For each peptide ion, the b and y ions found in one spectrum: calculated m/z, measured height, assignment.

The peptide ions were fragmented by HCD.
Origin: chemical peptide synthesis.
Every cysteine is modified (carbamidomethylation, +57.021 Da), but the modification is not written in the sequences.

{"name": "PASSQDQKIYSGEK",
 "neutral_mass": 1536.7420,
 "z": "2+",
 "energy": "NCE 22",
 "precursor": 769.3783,
 "mz_array": [147.113,420.209,583.272,586.247,685.333,696.326,720.852,952.510,955.484,1067.537,1118.548],
 "intensity_array": [16,26,36,62,100,62,34,70,33,25,25],
 "ann": ["y1","y4","y5","b6","y12^2","b13^2","y13^2","y8","b9","y9","b10"]}

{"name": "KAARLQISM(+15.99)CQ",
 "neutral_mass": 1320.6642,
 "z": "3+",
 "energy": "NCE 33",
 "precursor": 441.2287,
 "mz_array": [147.076,200.139,271.176,307.107,334.714,391.256,427.278,434.772,508.289,588.305,668.420,781.504,868.536,1015.572],
 "intensity_array": [95,3,1,28,35,46,5,100,71,9,24,21,12,8],
 "ann": ["y1","b2","b3","y2","b6^2","b7^2","b4","b8^2","b9^2","b10^2","b6","b7","b8","b9"]}

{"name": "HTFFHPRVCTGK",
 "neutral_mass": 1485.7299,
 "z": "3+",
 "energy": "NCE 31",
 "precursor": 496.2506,
 "mz_array": [147.113,204.134,239.114,305.182,335.658,386.182,409.221,462.235,465.213,477.751,511.770,533.251,551.285,564.281,591.785,624.819,642.309,670.310,670.819,675.343,720.382,817.435,954.494,1101.562],
 "intensity_array": [41,20,57,8,6,7,25,5,6,43,2,26,27,5,6,69,11,10,33,100,5,89,14,8],
 "ann": ["y1","y2","b2","y3","b5^2","b3","y7^2","b7^2","y4","y8^2","b8^2","b4","y9^2","y5","b9^2","y10^2","b10^2","b5","b11^2","y11^2","y6","y7","y8","y9"]}

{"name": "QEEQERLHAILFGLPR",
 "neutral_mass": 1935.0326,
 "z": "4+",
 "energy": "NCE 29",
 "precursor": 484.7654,
 "mz_array": [136.589,175.119,193.132,258.108,272.172,295.176,350.837,351.719,374.516,385.256,412.211,442.277,449.905,525.752,560.318,561.270,589.346,603.332,617.812,674.354,702.430,747.889,776.399,815.514,886.551,913.437],
 "intensity_array": [3,8,2,2,45,11,3,3,6,9,4,100,2,32,3,67,96,2,34,11,46,1,3,4,2,2],
 "ann": ["y2^2","y1","y3^2","b2","y2","y5^2","b8^3","y6^2","b9^3","y3","b10^3","y4","b11^3","b8^2","y14^3","b9^2","y5","y15^3","b10^2","b11^2","y6","b12^2","b13^2","y7","y8","b7"]}

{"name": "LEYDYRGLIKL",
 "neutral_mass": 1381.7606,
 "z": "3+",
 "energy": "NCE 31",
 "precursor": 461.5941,
 "mz_array": [132.102,243.134,260.197,373.281,431.779,489.293,570.824,626.340,635.346,862.551,897.410,977.578,1010.494],
 "intensity_array": [20,59,100,4,45,11,55,23,42,11,40,24,83],
 "ann": ["y1","b2","y2","y3","y7^2","y8^2","y9^2","b10^2","y10^2","y7","b7","y8","b8"]}

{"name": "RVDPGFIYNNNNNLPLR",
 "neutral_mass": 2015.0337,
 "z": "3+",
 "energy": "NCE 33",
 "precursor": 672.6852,
 "mz_array": [175.119,193.132,256.177,263.143,288.203,371.204,385.256,393.219,468.257,474.751,498.340,525.278,588.793,612.383,616.313,645.815,672.346,672.855,726.426,746.389,785.430,816.400,840.469,948.494,954.512,1062.537,1068.554,1176.580,1231.618,1290.623,1344.702],
 "intensity_array": [20,1,2,1,5,66,70,1,1,1,17,30,3,14,1,2,100,9,18,1,51,1,14,13,15,9,18,2,10,1,1],
 "ann": ["y1","y3^2","b2","b5^2","y2","b3","y3","b7^2","b4","b8^2","y4","b5","b10^2","y5","y10^2","b11^2","b6","y11^2","y6","y12^2","b7","b14^2","y7","b8","y8","b9","y9","b10","y10","b11","y11"]}

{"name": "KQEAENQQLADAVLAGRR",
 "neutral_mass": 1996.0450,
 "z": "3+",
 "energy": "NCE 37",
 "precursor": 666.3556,
 "mz_array": [175.119,257.161,371.738,386.203,429.251,457.241,459.279,585.341,586.283,649.370,706.392,742.468,770.913,806.432,870.953,934.982,956.443],
 "intensity_array": [74,17,57,19,16,11,17,12,11,11,46,53,23,57,100,59,13],
 "ann": ["y1","b2","y7^2","b3","y8^2","b4","y4","y11^2","b5","y12^2","y13^2","y7","y14^2","y15^2","y16^2","y17^2","b8"]}

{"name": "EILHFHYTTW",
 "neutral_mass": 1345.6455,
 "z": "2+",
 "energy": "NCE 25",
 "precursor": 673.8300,
 "mz_array": [205.097,243.134,306.145,407.193,470.737,493.277,496.225,521.261,552.767,570.256,571.785,609.309,640.345,777.404,854.383,940.468,991.442,1041.515,1104.526,1142.563],
 "intensity_array": [74,31,100,10,14,17,13,40,24,9,48,10,14,40,20,48,37,42,25,19],
 "ann": ["y1","b2","y2","y3","b7^2","b4","y7^2","b8^2","y8^2","y4","b9^2","y9^2","b5","b6","y6","b7","y7","b8","y8","b9"]}

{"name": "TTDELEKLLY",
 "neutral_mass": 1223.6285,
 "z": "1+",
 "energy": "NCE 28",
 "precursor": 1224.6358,
 "mz_array": [318.130,447.172,536.344,560.256,665.387,689.299,778.471,817.394,907.513,930.478,1043.562],
 "intensity_array": [2,13,17,18,7,25,2,18,2,100,73],
 "ann": ["b3","b4","y4","b5","y5","b6","y6","b7","y7","b8","b9"]}

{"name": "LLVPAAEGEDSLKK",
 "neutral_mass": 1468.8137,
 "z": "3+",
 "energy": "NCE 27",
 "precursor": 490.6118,
 "mz_array": [147.113,227.175,238.166,275.208,295.679,326.244,388.292,388.711,453.232,475.324,488.751,494.334,524.269,565.371,572.796,590.351,622.330,678.872,719.393,751.435,776.415,905.457,976.495,1047.532,1144.584],
 "intensity_array": [2,36,1,1,1,4,1,1,1,2,2,1,3,1,100,1,45,4,1,1,5,3,6,4,2],
 "ann": ["y1","b2","y4^2","y2","y5^2","b3","y3","y7^2","y8^2","y4","y9^2","b5","y10^2","b6","y11^2","y5","y12^2","y13^2","y6","b8","y7","y8","y9","y10","y11"]}

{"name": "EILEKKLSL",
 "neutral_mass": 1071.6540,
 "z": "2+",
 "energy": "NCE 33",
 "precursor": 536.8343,
 "mz_array": [132.102,219.134,243.134,356.218,359.229,371.229,415.771,460.313,471.287,472.313,588.408,717.451,741.451,830.535,854.535,941.567],
 "intensity_array": [21,56,85,9,8,8,85,44,40,28,65,75,6,100,17,7],
 "ann": ["y1","y2","b2","b3","y6^2","b6^2","y7^2","y4","b8^2","y8^2","y5","y6","b6","y7","b7","b8"]}

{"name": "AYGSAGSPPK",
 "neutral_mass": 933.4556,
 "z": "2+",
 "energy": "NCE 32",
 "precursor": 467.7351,
 "mz_array": [147.113,235.108,244.166,341.218,485.272,556.309,643.341,700.362],
 "intensity_array": [78,18,34,73,20,14,17,100],
 "ann": ["y1","b2","y2","y3","y5","y6","y7","y8"]}